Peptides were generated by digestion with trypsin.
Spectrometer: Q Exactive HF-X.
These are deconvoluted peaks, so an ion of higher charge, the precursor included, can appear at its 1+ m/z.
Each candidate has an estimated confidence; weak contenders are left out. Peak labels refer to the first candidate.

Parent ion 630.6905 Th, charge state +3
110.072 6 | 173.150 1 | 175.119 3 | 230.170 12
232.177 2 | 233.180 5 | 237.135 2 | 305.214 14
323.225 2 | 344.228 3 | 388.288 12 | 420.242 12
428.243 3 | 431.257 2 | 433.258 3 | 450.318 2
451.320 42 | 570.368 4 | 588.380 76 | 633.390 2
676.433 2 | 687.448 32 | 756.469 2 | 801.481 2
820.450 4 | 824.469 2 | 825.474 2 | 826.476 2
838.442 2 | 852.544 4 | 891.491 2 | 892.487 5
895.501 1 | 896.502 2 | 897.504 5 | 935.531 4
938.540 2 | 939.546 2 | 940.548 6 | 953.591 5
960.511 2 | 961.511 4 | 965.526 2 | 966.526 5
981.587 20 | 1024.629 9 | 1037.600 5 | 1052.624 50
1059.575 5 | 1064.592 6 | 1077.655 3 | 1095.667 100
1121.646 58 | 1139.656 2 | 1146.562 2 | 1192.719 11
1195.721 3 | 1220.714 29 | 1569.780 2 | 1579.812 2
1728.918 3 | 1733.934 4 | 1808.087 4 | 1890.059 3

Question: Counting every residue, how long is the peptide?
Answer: 8 residues long.

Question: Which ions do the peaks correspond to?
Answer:
451.320  y1
588.380  y2
687.448  y3
344.228  y3(2+)
838.442  y4
420.242  b1
852.544  b2
981.587  b3
1052.624  b4
570.368  y2-18
953.591  a3
1024.629  a4
1890.059  parent
237.135  int. VH
633.390  int. K[+304.2071]EA
110.072  immonium H
305.214  tag ion

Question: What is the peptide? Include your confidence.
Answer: [+304.2071]-DK[+304.2071]EAC[+47.9847]VHK[+304.2071] (0.90)

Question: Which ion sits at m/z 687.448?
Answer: The peak at m/z 687.448 belongs to y3, i.e. the last 3 residues (VHK), charge 1+.

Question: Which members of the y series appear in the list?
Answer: y1, y2, y3 and y4.